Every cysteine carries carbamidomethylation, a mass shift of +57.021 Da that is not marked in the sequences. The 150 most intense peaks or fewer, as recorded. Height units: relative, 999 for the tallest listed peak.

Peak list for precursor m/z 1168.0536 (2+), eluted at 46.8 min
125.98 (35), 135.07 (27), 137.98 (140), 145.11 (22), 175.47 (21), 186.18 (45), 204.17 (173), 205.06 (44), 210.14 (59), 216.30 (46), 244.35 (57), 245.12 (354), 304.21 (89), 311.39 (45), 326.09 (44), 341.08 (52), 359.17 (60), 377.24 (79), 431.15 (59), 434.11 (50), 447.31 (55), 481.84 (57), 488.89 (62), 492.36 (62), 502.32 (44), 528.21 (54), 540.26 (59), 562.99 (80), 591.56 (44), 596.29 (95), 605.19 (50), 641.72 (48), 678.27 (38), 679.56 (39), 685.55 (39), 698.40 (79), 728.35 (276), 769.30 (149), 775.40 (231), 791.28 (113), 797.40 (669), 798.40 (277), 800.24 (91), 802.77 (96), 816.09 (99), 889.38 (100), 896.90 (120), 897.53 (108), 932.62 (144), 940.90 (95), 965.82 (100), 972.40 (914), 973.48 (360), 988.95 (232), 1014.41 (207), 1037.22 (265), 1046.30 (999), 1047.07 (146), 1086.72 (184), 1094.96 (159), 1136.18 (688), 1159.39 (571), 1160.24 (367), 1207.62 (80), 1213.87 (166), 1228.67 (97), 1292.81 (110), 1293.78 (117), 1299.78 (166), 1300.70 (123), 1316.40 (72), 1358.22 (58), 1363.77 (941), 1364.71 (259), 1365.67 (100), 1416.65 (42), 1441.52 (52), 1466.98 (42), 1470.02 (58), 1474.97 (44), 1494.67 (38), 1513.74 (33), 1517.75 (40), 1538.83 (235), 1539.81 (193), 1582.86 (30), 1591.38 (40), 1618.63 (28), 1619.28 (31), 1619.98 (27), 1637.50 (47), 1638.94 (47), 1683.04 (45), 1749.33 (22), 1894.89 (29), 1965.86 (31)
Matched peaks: 245.12 y2, 359.17 y3, 972.40 y9, 1538.83 y15, 1894.89 y19, 304.21 b2, 698.40 b6, 797.40 b7, 1292.81 b12, 1363.77 b13, 1517.75 b15, 988.95 b19 2+, 1046.30 b20 2+, 1619.98 y16-H2O, 1037.22 b20-H2O 2+, 1159.39 parent-H2O 2+, 798.40 b7 isotope, 973.48 y9 isotope, 1364.71 b13 isotope, 1539.81 y15 isotope
Match: RM[Oxidation]HGEAVPDLGLAPGTQETNPE
Probability correct: 0.99
Monoisotopic mass: 2334.0910 Da; Error: +0.7 ppm; Backbone bonds with an ion: 9 of 21; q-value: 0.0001

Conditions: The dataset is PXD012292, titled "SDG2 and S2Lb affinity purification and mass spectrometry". Organism of origin: Arabidopsis thaliana. Conditions of this sample: material: seedlings; time: 10 days old. Protein cleavage by trypsin. The instrument was Orbitrap Fusion. The fragment scans are low resolution (about ±0.5 m/z).